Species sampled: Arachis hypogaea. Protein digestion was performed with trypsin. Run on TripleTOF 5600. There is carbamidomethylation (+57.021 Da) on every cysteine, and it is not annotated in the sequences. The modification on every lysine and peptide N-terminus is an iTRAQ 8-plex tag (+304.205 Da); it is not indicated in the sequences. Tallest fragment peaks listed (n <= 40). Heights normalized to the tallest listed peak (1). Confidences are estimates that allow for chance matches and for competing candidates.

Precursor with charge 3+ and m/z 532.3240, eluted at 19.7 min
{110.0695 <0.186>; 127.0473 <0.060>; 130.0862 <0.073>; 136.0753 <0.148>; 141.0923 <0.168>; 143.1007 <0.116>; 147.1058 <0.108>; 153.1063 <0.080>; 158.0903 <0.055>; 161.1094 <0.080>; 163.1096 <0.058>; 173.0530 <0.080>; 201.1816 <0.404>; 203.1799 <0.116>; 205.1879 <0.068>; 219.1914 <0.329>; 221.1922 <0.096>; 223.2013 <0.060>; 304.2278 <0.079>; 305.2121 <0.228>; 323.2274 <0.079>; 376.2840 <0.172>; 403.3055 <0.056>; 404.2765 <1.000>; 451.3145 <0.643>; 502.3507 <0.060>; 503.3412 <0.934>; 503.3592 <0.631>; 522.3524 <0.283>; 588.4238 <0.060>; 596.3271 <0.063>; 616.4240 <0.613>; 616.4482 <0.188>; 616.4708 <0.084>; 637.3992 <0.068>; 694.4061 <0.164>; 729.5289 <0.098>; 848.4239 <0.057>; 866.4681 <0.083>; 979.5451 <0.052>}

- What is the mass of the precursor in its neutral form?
  1593.950 Da, where the mass equals 3 times (m/z − 1.00728).

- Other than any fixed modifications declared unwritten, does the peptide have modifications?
  Yes. To report: deamidation on N8.

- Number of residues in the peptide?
  A total of 10 residues.

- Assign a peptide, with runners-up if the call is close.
  VVILGDGN(deam)AK - probable

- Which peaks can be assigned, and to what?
  451.31 (y1), 522.35 (y2), 694.41 (y4), 866.47 (y6), 979.55 (y7), 404.28 (b1), 503.34 (b2), 616.42 (b3), 729.53 (b4), 848.42 (y6-H2O), 376.28 (a1), 588.42 (a3), 173.05 (int. GD), 305.21 (cleaved tag)

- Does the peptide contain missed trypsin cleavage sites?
  Count: 0.

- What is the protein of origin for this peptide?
  NmrA-like domain-containing protein (Ahy_A07g035517, A0A445CEB3), residues 177 to 186; number of other genes with the same peptide: 1.